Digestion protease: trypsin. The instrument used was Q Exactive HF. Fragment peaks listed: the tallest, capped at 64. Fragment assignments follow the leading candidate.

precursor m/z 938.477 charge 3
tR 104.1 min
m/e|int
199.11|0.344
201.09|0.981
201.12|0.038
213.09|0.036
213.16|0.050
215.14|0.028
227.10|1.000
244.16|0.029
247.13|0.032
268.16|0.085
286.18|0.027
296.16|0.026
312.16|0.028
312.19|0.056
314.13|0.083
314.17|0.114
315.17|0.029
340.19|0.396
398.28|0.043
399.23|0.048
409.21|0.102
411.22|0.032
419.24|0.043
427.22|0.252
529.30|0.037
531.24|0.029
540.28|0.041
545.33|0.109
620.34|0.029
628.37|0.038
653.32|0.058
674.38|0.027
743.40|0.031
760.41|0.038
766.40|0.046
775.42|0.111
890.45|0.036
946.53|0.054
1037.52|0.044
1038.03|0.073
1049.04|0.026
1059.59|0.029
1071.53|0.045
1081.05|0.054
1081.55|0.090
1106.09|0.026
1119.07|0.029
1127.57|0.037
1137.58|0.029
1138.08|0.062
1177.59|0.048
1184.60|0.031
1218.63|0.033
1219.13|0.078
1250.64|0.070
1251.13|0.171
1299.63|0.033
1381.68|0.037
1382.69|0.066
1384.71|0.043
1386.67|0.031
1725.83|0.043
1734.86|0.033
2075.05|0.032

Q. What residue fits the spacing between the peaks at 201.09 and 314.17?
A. Measured gap 113.08 versus residue mass 113.08: a match to leucine or isoleucine (L/I).

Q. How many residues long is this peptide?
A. Length: 25 residues.

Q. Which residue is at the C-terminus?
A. Glutamate (E).

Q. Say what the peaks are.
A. 247.13 y2; 545.33 y5; 674.38 y6; 775.42 y7; 890.45 y8; 1734.86 y15; 1037.52 y18++; 1081.05 y19++; 1137.58 y20++; 1250.64 y22++; 201.09 b2; 314.17 b3; 411.22 b4; 540.28 b5; 1049.04 y19-CH4SO++; 1218.63 y22-CH4SO++; 296.16 b3-H2O; 286.18 a3; 314.13 int. SPE; 340.19 int. IPE; 398.28 int. GKLV; 427.22 int. PEIS; 1081.55 y19++ iso1; 1138.08 y20++ iso1; 1219.13 y22-CH4SO++ iso1; 1251.13 y22++ iso1

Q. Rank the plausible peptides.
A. EAIPEISPEIAELM(ox)REVDTEGKLVE (confidence 99%)

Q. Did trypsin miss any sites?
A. Missed cleavages: 2; C-terminal to R15 and K22.